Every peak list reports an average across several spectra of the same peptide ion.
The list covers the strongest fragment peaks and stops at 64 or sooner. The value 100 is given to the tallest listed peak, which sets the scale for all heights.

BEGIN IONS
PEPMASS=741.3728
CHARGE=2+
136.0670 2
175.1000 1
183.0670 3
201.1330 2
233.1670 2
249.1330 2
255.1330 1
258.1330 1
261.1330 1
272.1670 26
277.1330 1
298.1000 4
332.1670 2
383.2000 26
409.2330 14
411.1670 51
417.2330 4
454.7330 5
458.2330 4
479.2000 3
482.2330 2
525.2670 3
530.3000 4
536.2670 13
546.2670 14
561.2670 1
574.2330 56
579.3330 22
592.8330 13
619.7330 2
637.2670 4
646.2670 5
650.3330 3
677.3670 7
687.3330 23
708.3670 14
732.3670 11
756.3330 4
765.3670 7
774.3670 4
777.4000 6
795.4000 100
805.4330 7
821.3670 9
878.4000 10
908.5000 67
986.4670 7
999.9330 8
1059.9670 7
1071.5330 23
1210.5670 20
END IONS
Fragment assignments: y2 +PR at 272.1670; y3 +H at 409.2330; y5 +GL at 579.3330; y6 +E at 708.3670; y7 +S at 795.4000; y8 +I at 908.5000; y8^2+ at 454.7330; y9 +Y at 1071.5330; y9^2+ at 536.2670; y10^2+ +L at 592.8330; y11^2+ +D at 650.3330; b3 +Q[Gln->pyro-Glu]AD at 298.1000; b5 +LY at 574.2330; b6 +I at 687.3330; b7 +S at 774.3670; b11 at 1210.5670; y2-NH3 at 255.1330; y7-H2O at 777.4000; y12-NH3^2+ at 677.3670; b7-H2O at 756.3330; p-H2O^2+ at 732.3670
Suggested sequence: Q[Gln->pyro-Glu]ADLYISEGLHPR, high
Molecular formula: C66H100N18O21 | Calculated mass: 1480.7310 Da | Share of listed intensity explained: 69% | Bond coverage: 9 of 12 | Order not shown by the fragments: Q1-A2, G9-L10, P12-R13

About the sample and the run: Sample species: Rattus norvegicus. Fragmentation by CID.